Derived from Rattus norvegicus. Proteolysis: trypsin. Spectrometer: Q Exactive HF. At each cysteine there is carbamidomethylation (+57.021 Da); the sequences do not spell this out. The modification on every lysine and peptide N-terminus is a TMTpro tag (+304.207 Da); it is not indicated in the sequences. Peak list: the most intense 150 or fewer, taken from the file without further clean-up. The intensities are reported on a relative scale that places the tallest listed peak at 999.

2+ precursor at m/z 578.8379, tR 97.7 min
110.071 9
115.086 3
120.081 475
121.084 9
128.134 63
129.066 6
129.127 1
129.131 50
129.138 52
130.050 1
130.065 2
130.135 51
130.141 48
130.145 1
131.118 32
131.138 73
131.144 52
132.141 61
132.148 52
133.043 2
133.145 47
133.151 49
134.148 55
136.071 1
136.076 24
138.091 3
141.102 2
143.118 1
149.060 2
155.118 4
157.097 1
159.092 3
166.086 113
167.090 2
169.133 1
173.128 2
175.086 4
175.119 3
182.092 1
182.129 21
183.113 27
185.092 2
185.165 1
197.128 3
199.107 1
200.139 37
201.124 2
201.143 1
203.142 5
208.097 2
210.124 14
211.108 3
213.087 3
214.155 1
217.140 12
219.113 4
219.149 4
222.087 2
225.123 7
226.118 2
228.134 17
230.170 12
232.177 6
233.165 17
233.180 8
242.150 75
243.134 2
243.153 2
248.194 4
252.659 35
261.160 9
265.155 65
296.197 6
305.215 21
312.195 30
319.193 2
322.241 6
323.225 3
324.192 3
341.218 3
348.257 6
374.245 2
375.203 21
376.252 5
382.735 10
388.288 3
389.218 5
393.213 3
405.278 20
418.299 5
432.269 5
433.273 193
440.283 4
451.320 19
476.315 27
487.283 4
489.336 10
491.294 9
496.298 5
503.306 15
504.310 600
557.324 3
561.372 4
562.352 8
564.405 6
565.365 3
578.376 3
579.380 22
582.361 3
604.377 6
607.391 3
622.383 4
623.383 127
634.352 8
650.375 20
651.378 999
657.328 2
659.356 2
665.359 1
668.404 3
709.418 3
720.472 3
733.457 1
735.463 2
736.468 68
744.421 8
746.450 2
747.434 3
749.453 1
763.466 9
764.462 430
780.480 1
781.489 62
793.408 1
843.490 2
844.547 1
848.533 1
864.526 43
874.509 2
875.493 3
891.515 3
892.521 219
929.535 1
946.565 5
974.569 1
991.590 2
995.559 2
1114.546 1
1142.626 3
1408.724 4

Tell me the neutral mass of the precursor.
Result 1155.661 Da; calc: (m/z − 1.00728) × 2.

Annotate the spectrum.
166.086 is y1 +F | 265.155 is y2 +V | 393.213 is y3 +Q | 433.273 is b1 +Q | 504.310 is b2 +A | 651.378 is b3 +F | 764.462 is b4 +L | 892.521 is b5 +Q | 991.590 is b6 +V | 375.203 is y3-H2O | 487.283 is b2-NH3 | 634.352 is b3-NH3 | 746.450 is b4-H2O | 747.434 is b4-NH3 | 874.509 is b5-H2O | 875.493 is b5-NH3 | 974.569 is b6-NH3 | 405.278 is a1 | 476.315 is a2 | 623.383 is a3 | 736.468 is a4 | 864.526 is a5 | 200.139 is int QV-CO | 214.155 is int LQ-CO | 219.113 is int AF | 228.134 is int QV | 233.165 is int FL-CO | 242.150 is int LQ | 261.160 is int FL | 341.218 is int LQV | 389.218 is int FLQ | 120.081 is Imm-F | 305.215 is tag ion | 128.134 is reporter | 129.127 is reporter | 129.131 is reporter | 129.138 is reporter | 130.135 is reporter | 130.141 is reporter | 130.145 is reporter | 131.138 is reporter | 131.144 is reporter | 132.141 is reporter | 132.148 is reporter | 133.145 is reporter | 133.151 is reporter | 134.148 is reporter | 121.084 is Imm-F 13C | 167.090 is y1 13C | 201.143 is int QV-CO 13C | 243.153 is int LQ 13C

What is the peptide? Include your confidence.
QAFLQVF [99%]